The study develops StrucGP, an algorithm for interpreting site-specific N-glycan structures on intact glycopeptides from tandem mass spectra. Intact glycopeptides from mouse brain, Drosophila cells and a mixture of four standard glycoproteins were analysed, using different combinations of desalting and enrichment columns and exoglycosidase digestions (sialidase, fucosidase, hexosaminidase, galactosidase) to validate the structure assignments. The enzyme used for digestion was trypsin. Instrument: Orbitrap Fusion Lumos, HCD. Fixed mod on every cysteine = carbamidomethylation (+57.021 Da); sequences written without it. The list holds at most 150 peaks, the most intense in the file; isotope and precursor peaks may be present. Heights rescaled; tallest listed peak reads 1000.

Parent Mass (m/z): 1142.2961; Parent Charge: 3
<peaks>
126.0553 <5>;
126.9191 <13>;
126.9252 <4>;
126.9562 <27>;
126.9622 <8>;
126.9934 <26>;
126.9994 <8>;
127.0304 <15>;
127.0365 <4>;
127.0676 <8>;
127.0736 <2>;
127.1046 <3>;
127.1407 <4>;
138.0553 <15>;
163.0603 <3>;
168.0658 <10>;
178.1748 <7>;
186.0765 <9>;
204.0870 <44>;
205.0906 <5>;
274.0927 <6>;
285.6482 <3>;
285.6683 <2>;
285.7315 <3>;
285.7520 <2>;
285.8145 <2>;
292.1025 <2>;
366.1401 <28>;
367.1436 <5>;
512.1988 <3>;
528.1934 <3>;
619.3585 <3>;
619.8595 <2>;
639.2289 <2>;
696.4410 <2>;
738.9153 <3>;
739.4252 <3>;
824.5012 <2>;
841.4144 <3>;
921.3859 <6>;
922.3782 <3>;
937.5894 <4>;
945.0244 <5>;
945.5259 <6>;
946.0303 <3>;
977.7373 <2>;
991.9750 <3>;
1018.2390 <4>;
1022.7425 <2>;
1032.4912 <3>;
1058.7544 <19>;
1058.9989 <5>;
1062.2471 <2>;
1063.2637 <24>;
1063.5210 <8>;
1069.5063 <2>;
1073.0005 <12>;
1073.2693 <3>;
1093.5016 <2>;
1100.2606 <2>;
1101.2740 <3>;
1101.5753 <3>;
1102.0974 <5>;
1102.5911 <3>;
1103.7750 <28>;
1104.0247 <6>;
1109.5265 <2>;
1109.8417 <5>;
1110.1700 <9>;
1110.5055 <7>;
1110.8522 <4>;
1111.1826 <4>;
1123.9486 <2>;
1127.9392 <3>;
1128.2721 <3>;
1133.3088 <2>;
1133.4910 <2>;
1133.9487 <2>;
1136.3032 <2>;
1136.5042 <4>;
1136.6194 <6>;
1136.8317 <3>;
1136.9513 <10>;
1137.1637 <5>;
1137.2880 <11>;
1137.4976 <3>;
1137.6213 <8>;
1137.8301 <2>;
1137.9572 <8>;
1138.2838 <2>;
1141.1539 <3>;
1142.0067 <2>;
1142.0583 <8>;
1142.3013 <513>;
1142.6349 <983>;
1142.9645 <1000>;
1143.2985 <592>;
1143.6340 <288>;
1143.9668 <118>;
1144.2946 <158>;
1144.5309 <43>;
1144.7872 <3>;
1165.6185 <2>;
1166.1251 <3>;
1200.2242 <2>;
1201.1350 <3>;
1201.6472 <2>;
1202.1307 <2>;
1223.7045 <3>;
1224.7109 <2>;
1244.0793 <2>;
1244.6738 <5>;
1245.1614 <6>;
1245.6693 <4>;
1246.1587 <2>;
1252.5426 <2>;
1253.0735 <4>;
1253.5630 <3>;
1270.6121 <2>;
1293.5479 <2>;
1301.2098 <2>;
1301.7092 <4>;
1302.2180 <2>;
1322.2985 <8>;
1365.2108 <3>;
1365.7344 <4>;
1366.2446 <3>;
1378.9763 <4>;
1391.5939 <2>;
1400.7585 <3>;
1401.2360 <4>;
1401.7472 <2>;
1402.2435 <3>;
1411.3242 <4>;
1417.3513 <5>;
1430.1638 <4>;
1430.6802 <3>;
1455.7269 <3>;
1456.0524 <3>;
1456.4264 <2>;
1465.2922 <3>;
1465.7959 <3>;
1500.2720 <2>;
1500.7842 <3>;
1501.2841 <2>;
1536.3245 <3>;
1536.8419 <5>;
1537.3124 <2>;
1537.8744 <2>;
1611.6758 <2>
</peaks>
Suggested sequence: KILAAQAQLSAQGGAQPSVEAPAPPRPTATQLTR
Conf.: 90%
Close rivals: none in contention
Mods: none
Chemical formula: C148H250N46O47
Calculated monoisotopic mass: 3423.8586 Da
Precursor mass error: +2.3 ppm
Bond coverage: 11 of 33
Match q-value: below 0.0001
From protein: Mitochondrial glutamate carrier 1 (Slc25a22, Q9D6M3)
Stretches of unproven order: K1-A4, A5-Q6, G13-Q16, P17-E20, A21-A23, P24-R34
Labelled peaks: 619.3585: y11²⁺; 738.9153: y14²⁺; 945.0244: y18²⁺; 1101.5753: y22²⁺; 1165.6185: y23²⁺; 1201.1350: y24²⁺; 1244.6738: y25²⁺; 1301.2098: y26²⁺; 1365.2108: y27²⁺; 1400.7585: y28²⁺; 1500.2720: y30²⁺; 696.4410: b7; 824.5012: b8; 937.5894: b9; 1223.7045: b12; 1136.3032: precursor-H2O³⁺; 1136.6194: precursor-NH3³⁺; 1142.3013: precursor³⁺; 619.8595: y11²⁺ M+1; 945.5259: y18²⁺ M+1; 946.0303: y18²⁺ M+2; 1136.9513: precursor-NH3³⁺ M+1; 1137.2880: precursor-NH3³⁺ M+2; 1137.6213: precursor-NH3³⁺ M+3; 1142.6349: precursor³⁺ M+1; 1142.9645: precursor³⁺ M+2; 1143.2985: precursor³⁺ M+3; 1166.1251: y23²⁺ M+1; 1201.6472: y24²⁺ M+1; 1224.7109: b12 M+1; 1301.7092: y26²⁺ M+1; 1302.2180: y26²⁺ M+2; 1500.7842: y30²⁺ M+1; 1501.2841: y30²⁺ M+2